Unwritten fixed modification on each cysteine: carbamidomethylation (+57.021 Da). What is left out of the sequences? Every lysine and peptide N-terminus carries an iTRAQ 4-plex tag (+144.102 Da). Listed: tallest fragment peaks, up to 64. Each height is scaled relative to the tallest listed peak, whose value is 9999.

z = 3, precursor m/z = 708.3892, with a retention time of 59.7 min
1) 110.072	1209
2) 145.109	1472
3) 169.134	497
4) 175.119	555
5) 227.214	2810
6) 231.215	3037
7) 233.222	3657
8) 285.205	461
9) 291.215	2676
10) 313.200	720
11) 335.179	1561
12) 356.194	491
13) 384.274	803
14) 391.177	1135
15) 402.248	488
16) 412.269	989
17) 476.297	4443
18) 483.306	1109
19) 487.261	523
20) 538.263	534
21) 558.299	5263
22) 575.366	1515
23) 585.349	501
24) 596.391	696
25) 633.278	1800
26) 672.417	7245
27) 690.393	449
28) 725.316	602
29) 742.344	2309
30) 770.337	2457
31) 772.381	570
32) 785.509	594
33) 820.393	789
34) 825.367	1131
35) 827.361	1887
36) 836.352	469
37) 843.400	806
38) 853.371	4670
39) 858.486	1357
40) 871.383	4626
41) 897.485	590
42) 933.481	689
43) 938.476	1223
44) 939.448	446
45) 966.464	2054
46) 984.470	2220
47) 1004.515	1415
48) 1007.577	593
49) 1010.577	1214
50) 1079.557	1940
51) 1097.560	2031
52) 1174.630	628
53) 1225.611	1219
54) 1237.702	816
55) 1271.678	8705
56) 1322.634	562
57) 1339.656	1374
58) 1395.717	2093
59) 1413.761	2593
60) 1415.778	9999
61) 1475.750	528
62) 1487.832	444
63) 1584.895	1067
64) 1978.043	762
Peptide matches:
  MNQNHTILQNLPVGQK	probable
Elemental formula: C86[13C]6H155N27[15N]2O26S
Precursor mass error: -4.8 ppm
Cleavages seen: 5 of 15
Protein: Argininosuccinate synthase (argG, Q5F5G5)
Position in protein: 1-16
Species: Neisseria gonorrhoeae
Measured neutral mass: 2122.146 Da
Stretches of unproven order: M1-N10, G14-Q15
Explained peaks: 110.072 [Imm-H], 145.109 [cleaved tag], 291.215 [y1], 356.194 [internal LQN], 402.248 [y2-NH3], 476.297 [y3], 575.366 [y4], 672.417 [y5], 785.509 [y6], 853.371 [b6-NH3], 858.486 [y14-H2O^2+], 966.464 [b7-NH3], 1010.577 [y8-NH3], 1079.557 [b8-NH3]

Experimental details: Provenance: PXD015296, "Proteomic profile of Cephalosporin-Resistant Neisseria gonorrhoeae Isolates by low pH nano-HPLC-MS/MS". Material from Neisseria gonorrhoeae was analysed. Sample conditions: material: cells; medium: GC agar; time: 20 h growth; extract: whole-cell lysate, tryptic peptides; itraq channels: reference strain ATCC 49226 (114) and three cephalosporin-resistant clinical isolates (115, 116, 117). The protein sample was treated with trypsin for digestion. Source instrument: Q Exactive.